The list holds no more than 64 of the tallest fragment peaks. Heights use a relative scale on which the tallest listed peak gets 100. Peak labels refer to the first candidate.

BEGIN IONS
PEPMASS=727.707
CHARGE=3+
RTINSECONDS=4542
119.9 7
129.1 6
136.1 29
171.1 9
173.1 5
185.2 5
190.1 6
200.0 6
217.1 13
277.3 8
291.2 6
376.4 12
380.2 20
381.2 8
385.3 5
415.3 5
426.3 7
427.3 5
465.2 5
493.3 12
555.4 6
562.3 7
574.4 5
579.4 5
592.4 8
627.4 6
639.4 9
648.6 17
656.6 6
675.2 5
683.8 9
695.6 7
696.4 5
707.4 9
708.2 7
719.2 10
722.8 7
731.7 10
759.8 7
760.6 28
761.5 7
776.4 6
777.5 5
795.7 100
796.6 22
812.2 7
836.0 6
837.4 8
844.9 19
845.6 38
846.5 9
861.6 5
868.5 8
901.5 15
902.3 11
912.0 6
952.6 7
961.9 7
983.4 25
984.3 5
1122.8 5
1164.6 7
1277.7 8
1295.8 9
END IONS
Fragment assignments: 291.2 (y3 +GSK), 707.4 (y7), 1164.6 (y11), 1277.7 (y12 +L), 639.4 (y12^2), 731.7 (y14^2 +AL), 901.5 (y18^2), 983.4 (y19^2 +Y), 217.1 (b2 +TD), 380.2 (b3 +Y), 129.1 (y1-H2O), 493.3 (y5 or b4), 795.7 (y16^2 or b15^2), 844.9 (b16^2 or y17^2), 136.1 (Imm-Y)
Candidates:
1. TDYLVAGALLEDGRDVTTGSK: 0.99
Elemental formula: C93H153N25O35 | Matched intensity: 41% | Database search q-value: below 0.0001 | Neutral mass: 2180.099 Da | Residues whose order the peaks leave open: T1-D2, L4-G7, A8-L9, E11-R14, D15-T18, G19-K21

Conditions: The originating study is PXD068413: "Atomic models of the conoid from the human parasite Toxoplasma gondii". Biological source: Toxoplasma gondii. Digestion: trypsin. Recorded on Orbitrap Eclipse. The fragment scans are low resolution (about ±0.5 m/z).